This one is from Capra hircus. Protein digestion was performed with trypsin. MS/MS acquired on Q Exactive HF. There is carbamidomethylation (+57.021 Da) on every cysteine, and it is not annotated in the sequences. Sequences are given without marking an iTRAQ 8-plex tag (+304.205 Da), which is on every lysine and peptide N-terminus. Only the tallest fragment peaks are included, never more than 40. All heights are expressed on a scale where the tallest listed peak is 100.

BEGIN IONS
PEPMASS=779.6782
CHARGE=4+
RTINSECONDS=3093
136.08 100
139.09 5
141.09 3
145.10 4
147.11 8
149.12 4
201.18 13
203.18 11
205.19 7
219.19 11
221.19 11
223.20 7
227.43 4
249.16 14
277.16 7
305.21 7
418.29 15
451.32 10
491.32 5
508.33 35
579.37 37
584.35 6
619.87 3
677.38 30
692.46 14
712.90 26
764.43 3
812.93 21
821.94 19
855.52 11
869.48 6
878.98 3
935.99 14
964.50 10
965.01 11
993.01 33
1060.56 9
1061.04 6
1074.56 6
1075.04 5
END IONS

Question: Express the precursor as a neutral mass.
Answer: 3114.684 Da = 4 × (m/z − 1.00728).

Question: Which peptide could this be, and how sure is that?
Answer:
* IMKGEADAMSLDGGYLYIAGK: firm

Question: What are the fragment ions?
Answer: 451.32: y1 | 508.33: y2 | 579.37: y3 | 692.46: y4 | 855.52: y5 | 418.29: b1 | 491.32: b3(2+) | 584.35: b5(2+) | 619.87: b6(2+) | 677.38: b7(2+) | 712.90: b8(2+) | 821.94: b10(2+) | 935.99: b12(2+) | 964.50: b13(2+) | 993.01: b14(2+) | 1074.56: b15(2+) | 812.93: b10-18(2+) | 869.48: b11-18(2+) | 249.16: int YL-28 | 277.16: int YL | 136.08: imm(Y) | 305.21: whole tag

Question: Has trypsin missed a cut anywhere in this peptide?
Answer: 1, on the C-terminal side of K3.

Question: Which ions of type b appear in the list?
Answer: b1, b3, b5, b6, b7, b8, b10, b12, b13, b14 and b15.